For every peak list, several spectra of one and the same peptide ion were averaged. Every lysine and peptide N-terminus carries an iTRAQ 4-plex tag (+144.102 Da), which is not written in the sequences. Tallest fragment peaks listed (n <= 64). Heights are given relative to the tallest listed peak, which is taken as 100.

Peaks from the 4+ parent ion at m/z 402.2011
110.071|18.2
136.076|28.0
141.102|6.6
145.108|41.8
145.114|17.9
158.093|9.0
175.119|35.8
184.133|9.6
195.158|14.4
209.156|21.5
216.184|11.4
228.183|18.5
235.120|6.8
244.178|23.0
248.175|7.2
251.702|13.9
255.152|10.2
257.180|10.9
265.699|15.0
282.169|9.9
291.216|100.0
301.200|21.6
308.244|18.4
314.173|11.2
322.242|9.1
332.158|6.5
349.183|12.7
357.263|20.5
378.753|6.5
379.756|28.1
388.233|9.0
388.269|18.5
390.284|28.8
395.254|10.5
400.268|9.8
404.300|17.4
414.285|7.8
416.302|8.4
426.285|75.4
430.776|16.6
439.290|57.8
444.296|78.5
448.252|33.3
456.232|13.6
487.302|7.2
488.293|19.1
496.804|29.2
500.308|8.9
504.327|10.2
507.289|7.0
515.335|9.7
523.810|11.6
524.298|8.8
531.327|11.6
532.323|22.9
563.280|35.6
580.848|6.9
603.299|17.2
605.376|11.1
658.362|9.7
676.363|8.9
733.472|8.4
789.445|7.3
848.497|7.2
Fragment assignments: y1 = 175.119 | y4 = 456.232 | y5 = 603.299 | b1 = 282.169 | b2 = 395.254 | b3 = 524.298 | y1-NH3 = 158.093 | imm. H = 110.071 | tag ion = 145.108
Peptide matches:
#1 HLEMNPHFGSHR (prob. 90%)
Modifications: only the fixed ones
Elemental formula: C67[13C]3H104N23[15N]O18S
Calculated monoisotopic mass: 1604.7752 Da
Bonds covered: 6 of 11
Order taken from the database: M4-H7, G9-H11

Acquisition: Source organism: Plasmodium falciparum. The method of fragmentation was HCD.